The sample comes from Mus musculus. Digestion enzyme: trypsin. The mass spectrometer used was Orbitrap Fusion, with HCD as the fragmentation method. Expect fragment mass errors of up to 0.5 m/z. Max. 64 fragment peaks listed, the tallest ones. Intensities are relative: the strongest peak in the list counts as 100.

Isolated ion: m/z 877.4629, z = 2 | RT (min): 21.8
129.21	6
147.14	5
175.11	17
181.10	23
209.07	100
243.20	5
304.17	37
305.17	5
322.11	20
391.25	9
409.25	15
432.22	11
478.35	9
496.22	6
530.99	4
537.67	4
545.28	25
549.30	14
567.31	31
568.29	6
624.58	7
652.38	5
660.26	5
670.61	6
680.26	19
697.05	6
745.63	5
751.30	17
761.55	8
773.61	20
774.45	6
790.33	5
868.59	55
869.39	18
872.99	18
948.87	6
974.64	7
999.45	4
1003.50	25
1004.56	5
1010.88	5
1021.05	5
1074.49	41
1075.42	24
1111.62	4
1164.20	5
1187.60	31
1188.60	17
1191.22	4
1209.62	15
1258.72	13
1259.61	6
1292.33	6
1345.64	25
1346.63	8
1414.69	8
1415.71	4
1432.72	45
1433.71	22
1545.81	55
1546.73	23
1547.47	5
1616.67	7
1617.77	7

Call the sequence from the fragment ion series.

Precursor neutral mass is 1752.911 Da (m/z 877.4629, charge state 2+).

Reading from the C-terminal end, the y series starts at water plus a proton (19.018):
y1 175.11: +156.09 = R
y2 304.17: +129.06 = E
y3 432.22: +128.05 = K/Q
y4 545.28: +113.06 = L/I
y5 660.26: +114.98 = D
y6 761.55: +101.29 = T
y8 1003.50: +241.95 = tentatively E + L/I, or K/Q + N, order unknown
y9 1074.49: +70.99 = A
y10 1187.60: +113.11 = L/I
y11 1258.72: +71.12 = A
y12 1345.64: +86.92 = S
y13 1432.72: +87.08 = S
y14 1545.81: +113.09 = L/I
Last y ion to whole peptide (MH+): 208.11 = tentatively A + H, order unknown

The b series is read from the N-terminus and starts from a proton (1.007):
b2 209.07: +208.06 = tentatively A + H, order unknown
b3 322.11: +113.04 = L/I
b4 409.25: +87.14 = S
b5 496.22: +86.97 = S
b6 567.31: +71.09 = A
b7 680.26: +112.95 = L/I
b8 751.30: +71.04 = A
b(n) 1209.62: +458.32 = an open gap

The steps fix (208.06 Da)LSSALA(241.95 Da)TDL(K/Q)ER, where a mass stands for residues that they leave open. Read L as L or I.

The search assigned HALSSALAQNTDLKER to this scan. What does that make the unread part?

The gap of 208.06 is HA, calculated 208.096.
The gap of 241.95 is QN, calculated 242.102.
Peptide mass: 1752.912 Da (calculated).

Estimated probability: 99%
Marked peaks:
mz,ion
175.11,y1 +R
304.17,y2 +E
432.22,y3 +K
545.28,y4 +L
660.26,y5 +D
761.55,y6 +T
1003.50,y8 +QN
1074.49,y9 +A
537.67,y9^2
1187.60,y10 +L
1258.72,y11 +A
1345.64,y12 +S
1432.72,y13 +S
1545.81,y14 +L
773.61,y14^2
209.07,b2 +HA
322.11,b3 +L
409.25,b4 +S
496.22,b5 +S
567.31,b6 +A
680.26,b7 +L
751.30,b8 +A
1209.62,b12
1414.69,y13-18
391.25,b4-18
478.35,b5-18
549.30,b6-18
181.10,a2
652.38,a7
868.59,p-18^2
568.29,b6 13C
1004.56,y8 13C
1075.42,y9 13C
1188.60,y10 13C
1259.61,y11 13C
1346.63,y12 13C
1546.73,y14 13C